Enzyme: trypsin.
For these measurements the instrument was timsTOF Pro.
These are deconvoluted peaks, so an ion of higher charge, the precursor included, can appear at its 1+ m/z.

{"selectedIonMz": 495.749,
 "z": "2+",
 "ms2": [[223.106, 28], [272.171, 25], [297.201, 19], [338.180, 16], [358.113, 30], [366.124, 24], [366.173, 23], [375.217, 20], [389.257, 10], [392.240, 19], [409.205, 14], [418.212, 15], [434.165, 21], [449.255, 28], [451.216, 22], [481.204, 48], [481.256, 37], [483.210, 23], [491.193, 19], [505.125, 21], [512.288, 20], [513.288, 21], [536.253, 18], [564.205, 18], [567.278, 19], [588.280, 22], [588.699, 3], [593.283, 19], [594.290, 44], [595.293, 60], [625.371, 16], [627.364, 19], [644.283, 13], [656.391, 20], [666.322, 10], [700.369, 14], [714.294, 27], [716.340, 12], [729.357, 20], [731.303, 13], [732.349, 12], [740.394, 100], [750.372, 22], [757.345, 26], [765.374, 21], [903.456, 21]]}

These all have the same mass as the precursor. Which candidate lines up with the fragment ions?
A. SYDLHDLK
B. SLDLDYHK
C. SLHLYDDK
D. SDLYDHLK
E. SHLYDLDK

Chosen: A (SYDLHDLK). Matched b and y ions per candidate: 7 for A, 2 for B, 3 for C, 4 for D and 4 for E.

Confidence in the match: confident, 99%
Fragment ions:
m/z 223.106: a2
m/z 366.124: b3
m/z 375.217: y3
m/z 481.204: int. DLHD
m/z 512.288: y4
m/z 625.371: y5
m/z 731.303: b6
m/z 740.394: y6
m/z 903.456: y7